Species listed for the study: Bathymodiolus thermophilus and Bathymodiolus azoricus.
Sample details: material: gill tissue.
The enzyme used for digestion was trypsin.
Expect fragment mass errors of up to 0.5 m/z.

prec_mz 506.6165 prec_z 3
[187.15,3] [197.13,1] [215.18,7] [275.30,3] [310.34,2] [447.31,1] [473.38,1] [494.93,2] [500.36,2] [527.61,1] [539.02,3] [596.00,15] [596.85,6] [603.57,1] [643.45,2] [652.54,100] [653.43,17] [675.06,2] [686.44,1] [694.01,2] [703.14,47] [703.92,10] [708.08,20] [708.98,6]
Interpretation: ITINMGLGSALGDKK - 0.99
Modified residues: none; Molecular formula: C65H116N18O21S; Monoisotopic mass: 1516.8283 Da; Error: -0.4 ppm; Bonds covered: 5 of 14; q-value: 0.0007
Identified fragments: {"275.30": "y2+ +KK", "539.02": "y11++", "596.00": "y12++ +N", "652.54": "y13++ +I", "703.14": "y14++ +T", "215.18": "b2+ +IT", "643.45": "y13-H2O++", "694.01": "y14-H2O++", "187.15": "a2+"}